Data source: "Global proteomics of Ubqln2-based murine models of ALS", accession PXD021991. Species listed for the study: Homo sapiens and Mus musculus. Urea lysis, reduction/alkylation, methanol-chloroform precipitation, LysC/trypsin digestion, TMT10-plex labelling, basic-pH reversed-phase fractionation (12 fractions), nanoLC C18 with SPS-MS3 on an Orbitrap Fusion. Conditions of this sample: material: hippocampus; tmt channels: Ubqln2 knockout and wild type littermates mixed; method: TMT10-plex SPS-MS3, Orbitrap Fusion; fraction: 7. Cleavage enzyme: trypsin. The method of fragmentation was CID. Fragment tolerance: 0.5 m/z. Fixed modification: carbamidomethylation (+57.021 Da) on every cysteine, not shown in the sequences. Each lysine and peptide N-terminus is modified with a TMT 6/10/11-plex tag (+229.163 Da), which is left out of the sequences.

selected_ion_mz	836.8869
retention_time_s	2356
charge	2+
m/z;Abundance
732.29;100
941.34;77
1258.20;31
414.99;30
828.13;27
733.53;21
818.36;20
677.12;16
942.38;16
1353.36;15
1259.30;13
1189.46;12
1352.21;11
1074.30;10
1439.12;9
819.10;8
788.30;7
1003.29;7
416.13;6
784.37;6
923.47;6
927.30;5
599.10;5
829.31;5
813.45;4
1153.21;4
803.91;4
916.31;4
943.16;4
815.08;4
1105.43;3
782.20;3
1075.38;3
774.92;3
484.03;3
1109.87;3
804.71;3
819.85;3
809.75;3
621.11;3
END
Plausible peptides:
  GQPGYPSSADYSQS, probability 99%
Mods: only the fixed ones
Calculated mass: 1671.7579 Da
Error: +0.8 ppm
Organism: Mus musculus
Order taken from the database: G1-Q2, P3-Y5, P6-S7, S12-S14
Annotated peaks:
414.99,b2
416.13,b2 M+1
484.03,y4
599.10,y5
732.29,b5
916.31,b7
941.34,y9
942.38,y9 M+1
1003.29,b8
1074.30,b9
1075.38,b9 M+1
1189.46,b10
1258.20,y12
1259.30,y12 M+1
1352.21,b11